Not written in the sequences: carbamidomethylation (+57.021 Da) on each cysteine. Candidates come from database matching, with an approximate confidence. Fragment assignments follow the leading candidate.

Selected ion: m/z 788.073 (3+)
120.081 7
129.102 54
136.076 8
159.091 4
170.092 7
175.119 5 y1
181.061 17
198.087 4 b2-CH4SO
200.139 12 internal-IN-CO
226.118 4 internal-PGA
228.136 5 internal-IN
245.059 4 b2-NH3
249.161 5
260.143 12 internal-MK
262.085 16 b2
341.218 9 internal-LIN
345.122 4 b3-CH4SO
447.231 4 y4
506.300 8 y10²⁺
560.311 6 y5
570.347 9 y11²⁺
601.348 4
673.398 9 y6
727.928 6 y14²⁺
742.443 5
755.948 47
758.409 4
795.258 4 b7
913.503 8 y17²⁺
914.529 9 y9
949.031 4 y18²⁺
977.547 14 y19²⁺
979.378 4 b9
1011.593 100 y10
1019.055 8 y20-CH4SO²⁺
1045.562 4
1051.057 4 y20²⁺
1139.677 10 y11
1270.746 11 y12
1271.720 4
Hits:
#1 NM(+15.99)M(+15.99)GAEELALMKPGAILINASR, 99%
PTMs: oxidation on M2 and oxidation on M3 | Chemical formula: C99H172N28O32S3 | Residues whose order the peaks leave open: N1-M2, G14-I16, N19-S21

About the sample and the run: The enzyme used for digestion was trypsin. The measurements used Q Exactive as the mass spectrometer and HCD for fragmentation.